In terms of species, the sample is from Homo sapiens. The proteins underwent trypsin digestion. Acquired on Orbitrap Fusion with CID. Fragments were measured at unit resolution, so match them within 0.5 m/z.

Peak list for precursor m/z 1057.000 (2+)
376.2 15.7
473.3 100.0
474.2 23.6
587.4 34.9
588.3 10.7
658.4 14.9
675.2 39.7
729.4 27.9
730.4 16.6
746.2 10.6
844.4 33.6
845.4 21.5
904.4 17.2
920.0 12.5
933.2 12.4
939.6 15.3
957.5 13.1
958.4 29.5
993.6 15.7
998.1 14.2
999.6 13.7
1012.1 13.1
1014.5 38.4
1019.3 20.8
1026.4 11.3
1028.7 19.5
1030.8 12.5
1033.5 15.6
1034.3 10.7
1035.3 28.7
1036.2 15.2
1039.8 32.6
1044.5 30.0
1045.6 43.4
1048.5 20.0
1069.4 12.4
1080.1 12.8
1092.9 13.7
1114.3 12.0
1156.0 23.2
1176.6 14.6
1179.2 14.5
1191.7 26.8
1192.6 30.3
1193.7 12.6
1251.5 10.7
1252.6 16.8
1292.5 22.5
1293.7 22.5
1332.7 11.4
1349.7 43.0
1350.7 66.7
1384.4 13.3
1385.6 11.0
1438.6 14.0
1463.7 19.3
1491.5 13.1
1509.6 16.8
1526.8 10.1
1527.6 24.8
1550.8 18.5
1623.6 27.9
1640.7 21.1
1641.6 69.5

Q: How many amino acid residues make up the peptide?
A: A total of 17 residues.

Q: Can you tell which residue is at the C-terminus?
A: Residue: lysine (K).

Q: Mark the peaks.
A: 376.2 = y1 +K[TMT6plex]; 473.3 = y2 +P; 587.4 = y3 +N; 658.4 = y4 +A; 729.4 = y5 +A; 844.4 = y6 +D; 957.5 = y7 +L; 1044.5 = y8 +S; 1191.7 = y9 +F; 1349.7 = y11 +GT; 675.2 = y11^2; 1069.4 = b9; 1384.4 = b12 +SLD; 1640.7 = b15 +AAN; 939.6 = y7-H2O; 1332.7 = y11-NH3; 746.2 = b6-H2O; 1251.5 = b11-H2O; 1252.6 = b11-NH3; 1438.6 = b13-NH3; 1509.6 = b14-NH3; 1623.6 = b15-NH3; 474.2 = y2+i; 588.3 = y3+i; 730.4 = y5+i; 845.4 = y6+i; 1385.6 = b12+i

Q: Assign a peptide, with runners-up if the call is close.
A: C[Carbamidomethyl]DQC[Carbamidomethyl]SLGTFSLDAANPK[TMT6plex] (0.99)